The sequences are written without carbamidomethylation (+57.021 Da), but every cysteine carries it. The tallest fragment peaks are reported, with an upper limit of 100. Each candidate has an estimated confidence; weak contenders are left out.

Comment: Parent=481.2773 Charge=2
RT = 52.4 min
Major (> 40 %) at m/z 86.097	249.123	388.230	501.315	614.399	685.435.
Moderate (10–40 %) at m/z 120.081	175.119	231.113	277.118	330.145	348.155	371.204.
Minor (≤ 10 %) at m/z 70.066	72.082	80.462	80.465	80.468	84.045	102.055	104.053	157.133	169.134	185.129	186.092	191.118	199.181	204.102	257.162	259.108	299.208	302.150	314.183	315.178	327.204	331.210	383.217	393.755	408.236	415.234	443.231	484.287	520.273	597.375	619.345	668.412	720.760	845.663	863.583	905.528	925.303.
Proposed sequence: EFALIGGVR
Probability: 99%
Modifications: none
Theoretical neutral mass: 960.5393 Da
Intensity explained: 87%
Bonds covered: 6 of 8
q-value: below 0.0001
Measured neutral mass: 960.540 Da
Order not shown by the fragments: E1-F2, G7-V8
Interpreted peaks: y1 (175.119), y3 (331.210), y4 (388.230), y5 (501.315), y6 (614.399), y7 (685.435), b2 (277.118), b3 (348.155), y2-NH3 (257.162), y3-NH3 (314.183), y4-NH3 (371.204), y5-NH3 (484.287), y6-NH3 (597.375), y7-NH3 (668.412), b2-H2O (259.108), b3-H2O (330.145), b4-H2O (443.231), a1 (102.055), a2 (249.123), internal AL-CO (157.133), internal AL (185.129), internal IGGV (327.204), imm V (72.082), imm E-H2O (84.045), imm L/I (86.097), imm F (120.081)

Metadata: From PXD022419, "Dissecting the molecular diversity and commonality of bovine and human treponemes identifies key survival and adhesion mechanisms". Recorded for this sample: organism: Treponema phagedenis; material: cell pellet. Cleaved with trypsin. MS instrument: Q Exactive.